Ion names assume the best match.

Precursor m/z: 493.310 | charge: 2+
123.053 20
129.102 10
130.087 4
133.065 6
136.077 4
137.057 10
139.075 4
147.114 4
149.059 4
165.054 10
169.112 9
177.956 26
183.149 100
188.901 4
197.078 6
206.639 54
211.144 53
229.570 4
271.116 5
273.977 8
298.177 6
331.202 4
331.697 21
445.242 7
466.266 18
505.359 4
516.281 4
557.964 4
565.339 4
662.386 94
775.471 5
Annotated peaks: y1 (147.114), y4 (466.266), y5 (565.339), y6 (662.386), y6 2+ (331.697), y7 (775.471), b2 (211.144), y1-H2O (129.102), y1-NH3 (130.087), a2 (183.149), internal PVT (298.177), internal PVTF (445.242), internal PVTFA (516.281)
Peptide: IPIPVTFAK (prob. 0.99)
Modified residues: none
Source protein: Exosome complex component Rrp42 (rrp42, A0A5C0XWL1)
Position in protein: 192-200
Species: Pyrococcus furiosus
Neutral mass: 984.605 Da

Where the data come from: In terms of species, the sample is from Pyrococcus furiosus. Structure-function study of archaeal RNA polymerase and Spt4/5 in Pyrococcus furiosus. Affinity purification-mass spectrometry compared His-tagged RNA polymerase (rpoD-tagged strain) pulldowns with a His-tag-only control strain to identify interacting proteins, four replicates each. Sample conditions: strain: HisOnly; material: His-tag affinity eluate from cell lysate; genotype: plasmid expressing 6xHis-tag only; treatment: pulldown bait: His-tag only (control); time: 12 hours growth; medium: half-strength SME with yeast extract, peptone, pyruvate; setting: 95 °C, anaerobic. The enzyme used for digestion was trypsin. The mass spectrometer was Q Exactive HF.